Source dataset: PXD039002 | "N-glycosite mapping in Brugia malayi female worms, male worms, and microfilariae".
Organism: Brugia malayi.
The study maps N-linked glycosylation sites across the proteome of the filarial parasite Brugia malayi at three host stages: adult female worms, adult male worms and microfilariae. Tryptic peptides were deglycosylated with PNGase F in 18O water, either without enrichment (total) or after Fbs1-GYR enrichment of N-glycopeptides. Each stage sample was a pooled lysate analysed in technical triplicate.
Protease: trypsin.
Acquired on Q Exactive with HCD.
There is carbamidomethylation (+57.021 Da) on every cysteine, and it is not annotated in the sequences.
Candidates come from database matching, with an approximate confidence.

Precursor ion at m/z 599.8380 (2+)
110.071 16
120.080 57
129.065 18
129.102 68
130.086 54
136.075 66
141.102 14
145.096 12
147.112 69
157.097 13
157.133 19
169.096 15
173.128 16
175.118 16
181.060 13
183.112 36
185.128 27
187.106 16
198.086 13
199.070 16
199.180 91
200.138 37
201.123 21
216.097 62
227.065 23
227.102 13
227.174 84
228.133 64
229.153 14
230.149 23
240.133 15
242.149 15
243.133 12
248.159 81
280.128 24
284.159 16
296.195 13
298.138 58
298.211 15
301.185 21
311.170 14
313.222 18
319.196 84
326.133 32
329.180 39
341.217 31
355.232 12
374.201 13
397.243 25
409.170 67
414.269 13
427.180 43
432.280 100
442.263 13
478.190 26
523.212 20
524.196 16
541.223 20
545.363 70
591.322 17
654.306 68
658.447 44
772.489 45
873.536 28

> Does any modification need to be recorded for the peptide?
Affirmative: cyclisation to pyroglutamate on the N-terminus.

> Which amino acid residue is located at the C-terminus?
The residue is lysine (K).

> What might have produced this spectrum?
{"(pyro)-QDVTNLILATK": "very strong"}

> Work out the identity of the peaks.
129.102 = y1-H2O, 130.086 = y1-NH3, 147.112 = y1, 157.133 = int. LA-CO, 173.128 = int. VT-CO, 183.112 = int. VT-H2O, 185.128 = int. LA, 198.086 = int. TN-H2O, 199.070 = a2, 199.180 = int. LI-CO, 200.138 = int. NL-CO, 201.123 = int. VT, 216.097 = int. TN, 227.065 = b2, 227.174 = int. LI, 228.133 = int. NL, 230.149 = y2-H2O, 248.159 = y2, 298.138 = a3, 298.211 = int. ILA, 301.185 = y3-H2O, 311.170 = int. TNL-H2O, 319.196 = y3, 326.133 = b3, 329.180 = int. TNL, 341.217 = int. NLI, 409.170 = b4-H2O, 414.269 = y4-H2O, 427.180 = b4, 432.280 = y4, 442.263 = int. TNLI, 523.212 = b5-H2O, 524.196 = b5-NH3, 541.223 = b5, 545.363 = y5, 591.322 = parent-NH3++, 654.306 = b6, 658.447 = y6, 772.489 = y7, 873.536 = y8